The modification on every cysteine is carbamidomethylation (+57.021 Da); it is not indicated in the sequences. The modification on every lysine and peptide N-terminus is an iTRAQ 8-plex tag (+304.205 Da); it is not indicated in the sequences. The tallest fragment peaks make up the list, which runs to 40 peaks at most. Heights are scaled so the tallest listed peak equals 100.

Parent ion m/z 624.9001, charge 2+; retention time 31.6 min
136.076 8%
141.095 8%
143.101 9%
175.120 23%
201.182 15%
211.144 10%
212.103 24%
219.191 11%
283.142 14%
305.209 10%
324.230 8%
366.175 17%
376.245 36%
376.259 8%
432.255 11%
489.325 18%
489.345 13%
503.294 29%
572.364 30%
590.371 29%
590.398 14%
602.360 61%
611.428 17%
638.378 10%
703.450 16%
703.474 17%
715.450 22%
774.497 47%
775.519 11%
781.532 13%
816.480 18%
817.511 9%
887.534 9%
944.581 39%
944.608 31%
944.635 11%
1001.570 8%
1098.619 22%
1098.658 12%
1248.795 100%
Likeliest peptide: YGIPIIIR, 0.90
Modifications: only the fixed ones
Chemical formula: C53[13C]7H101N14[15N]O13
Intensity explained: 21%
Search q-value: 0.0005
Observed mass: 1247.786 Da
Order not shown by the fragments: G2-I3, P4-I7
Peak annotations: 136.076 = imm(Y), 175.120 = y1, 611.428 = y5, 638.378 = b3, 781.532 = y7, 1248.795 = prec
Likely co-fragmented peptide: AITLAPNATIVAVASR, 3+, precursor 624.71. Ions: 432.255 = y4, 503.294 = y5, 602.360 = y6, 715.450 = y7, 887.534 = y9, 1001.570 = y10, 1098.619 = y11

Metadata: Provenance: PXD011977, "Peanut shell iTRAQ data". Source organism: Arachis hypogaea. Sample conditions: run type: fraction series; material: shell; extract: high-pH reversed-phase peptide fraction; itraq channels: mixed treatment conditions. Digestion protease: trypsin. Data were collected on TripleTOF 5600.